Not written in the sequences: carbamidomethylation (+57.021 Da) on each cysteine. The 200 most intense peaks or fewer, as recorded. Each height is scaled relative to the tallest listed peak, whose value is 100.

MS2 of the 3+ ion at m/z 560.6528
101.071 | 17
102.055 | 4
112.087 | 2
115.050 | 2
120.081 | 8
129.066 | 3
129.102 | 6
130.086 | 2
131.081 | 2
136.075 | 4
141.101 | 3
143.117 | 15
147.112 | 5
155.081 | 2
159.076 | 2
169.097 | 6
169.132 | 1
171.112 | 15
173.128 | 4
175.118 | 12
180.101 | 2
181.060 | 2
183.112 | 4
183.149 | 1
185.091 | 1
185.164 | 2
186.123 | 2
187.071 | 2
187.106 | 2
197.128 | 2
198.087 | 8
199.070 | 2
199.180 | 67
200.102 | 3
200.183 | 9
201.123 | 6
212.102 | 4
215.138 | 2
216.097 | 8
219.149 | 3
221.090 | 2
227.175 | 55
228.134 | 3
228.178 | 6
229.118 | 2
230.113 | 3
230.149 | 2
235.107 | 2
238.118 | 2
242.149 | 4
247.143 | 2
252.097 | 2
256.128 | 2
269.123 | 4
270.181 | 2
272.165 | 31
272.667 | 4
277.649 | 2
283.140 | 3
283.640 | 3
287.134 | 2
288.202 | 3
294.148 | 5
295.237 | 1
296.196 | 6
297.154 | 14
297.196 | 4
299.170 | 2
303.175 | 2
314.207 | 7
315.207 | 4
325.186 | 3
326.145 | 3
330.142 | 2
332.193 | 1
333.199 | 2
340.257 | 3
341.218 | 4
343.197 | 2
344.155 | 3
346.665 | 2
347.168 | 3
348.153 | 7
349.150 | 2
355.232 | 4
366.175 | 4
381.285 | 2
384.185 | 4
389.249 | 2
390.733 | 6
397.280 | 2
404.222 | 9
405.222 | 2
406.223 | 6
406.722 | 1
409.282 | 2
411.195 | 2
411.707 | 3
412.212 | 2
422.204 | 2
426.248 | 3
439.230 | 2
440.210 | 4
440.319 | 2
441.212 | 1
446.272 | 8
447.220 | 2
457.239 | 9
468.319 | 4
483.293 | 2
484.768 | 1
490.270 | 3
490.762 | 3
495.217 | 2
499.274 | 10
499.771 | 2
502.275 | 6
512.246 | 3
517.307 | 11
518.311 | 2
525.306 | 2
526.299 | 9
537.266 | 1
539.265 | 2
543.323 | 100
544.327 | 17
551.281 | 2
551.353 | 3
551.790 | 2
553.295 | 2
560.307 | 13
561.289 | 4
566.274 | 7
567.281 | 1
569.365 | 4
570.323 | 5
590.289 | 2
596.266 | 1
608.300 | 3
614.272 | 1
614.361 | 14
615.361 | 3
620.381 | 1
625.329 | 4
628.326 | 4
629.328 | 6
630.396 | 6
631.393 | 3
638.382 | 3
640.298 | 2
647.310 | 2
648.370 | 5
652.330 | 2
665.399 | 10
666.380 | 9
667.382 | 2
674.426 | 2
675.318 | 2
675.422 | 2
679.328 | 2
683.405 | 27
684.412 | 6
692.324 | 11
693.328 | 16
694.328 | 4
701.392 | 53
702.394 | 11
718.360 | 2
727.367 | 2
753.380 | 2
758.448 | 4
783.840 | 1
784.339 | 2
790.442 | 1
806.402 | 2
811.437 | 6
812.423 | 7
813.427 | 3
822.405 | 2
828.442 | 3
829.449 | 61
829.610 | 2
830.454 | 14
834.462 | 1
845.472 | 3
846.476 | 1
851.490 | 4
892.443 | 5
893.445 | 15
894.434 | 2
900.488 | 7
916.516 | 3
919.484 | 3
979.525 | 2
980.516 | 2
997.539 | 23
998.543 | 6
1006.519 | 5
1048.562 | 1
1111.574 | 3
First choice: LLIGATNPAQSAPGTIR (99%)
Formula: C73H126N22O23
Theoretical neutral mass: 1678.9366 Da
Mass error: -0.0 ppm
Intensity explained: 66%
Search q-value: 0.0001
Precursor neutral mass: 1678.937 Da
Residues the ladder does not order: none
Annotation: 175.12 (y1) | 288.20 (y2) | 389.25 (y3) | 446.27 (y4) | 543.32 (y5) | 272.17 (y5++) | 614.36 (y6) | 701.39 (y7) | 829.45 (y8) | 900.49 (y9) | 997.54 (y10) | 499.27 (y10++) | 1111.57 (y11) | 227.18 (b2) | 340.26 (b3) | 397.28 (b4) | 468.32 (b5) | 569.37 (b6) | 683.41 (b7) | 851.49 (b9) | 186.12 (y3-H2O++) | 526.30 (y5-NH3) | 299.17 (y6-NH3++) | 811.44 (y8-H2O) | 812.42 (y8-NH3) | 406.22 (y8-H2O++) | 979.53 (y10-H2O) | 980.52 (y10-NH3) | 490.27 (y10-H2O++) | 490.76 (y10-NH3++) | 551.35 (b6-H2O) | 665.40 (b7-H2O) | 666.38 (b7-NH3) | 834.46 (b9-NH3) | 199.18 (a2) | 440.32 (a5) | 129.07 (GA internal) | 131.08 (SA-CO internal) | 141.10 (PA-CO internal) | 143.12 (IG-CO internal) | 155.08 (PG internal) | 159.08 (SA internal) | 169.10 (PA internal) | 171.11 (IG internal) | 197.13 (TI-H2O internal) | 198.09 (TN-H2O internal) | 200.10 (AQ internal) | 212.10 (NP internal) | 215.14 (TI internal) | 216.10 (TN internal) | 230.11 (GAT internal) | 238.12 (SAP-H2O internal) | 242.15 (IGA internal) | 256.13 (SAP internal) | 269.12 (ATN-H2O internal) | 283.14 (NPA internal) | 287.13 (ATN internal) | 297.15 (PAQ internal) | 343.20 (IGAT internal) | 344.16 (GATN internal) | 355.23 (LIGA internal) | 384.19 (ATNP internal) | 411.20 (NPAQ internal) | 101.07 (imm(Q)) | 112.09 (imm(R-NH3)) | 200.18 (a2 isotope) | 228.18 (b2 isotope) | 272.67 (y5++ isotope) | 406.72 (y8-H2O++ isotope) | 499.77 (y10++ isotope) | 544.33 (y5 isotope) | 615.36 (y6 isotope) | 667.38 (b7-NH3 isotope) | 684.41 (b7 isotope) | 702.39 (y7 isotope) | 813.43 (y8-NH3 isotope) | 830.45 (y8 isotope) | 998.54 (y10 isotope)

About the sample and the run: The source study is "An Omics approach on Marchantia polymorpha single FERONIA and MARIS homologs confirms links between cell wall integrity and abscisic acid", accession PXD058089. Taxonomy: Marchantia polymorpha. Experimental condition: run type: fraction series; material: thallus with rhizoids; pooled conditions: Tak-1, Tak-2, Mpfer-1, Mpmri-1; extract: strong cation exchange fractionation; fraction: SCX fraction 6. The proteins had been digested by trypsin. How were the spectra acquired? On Q Exactive Plus, using HCD.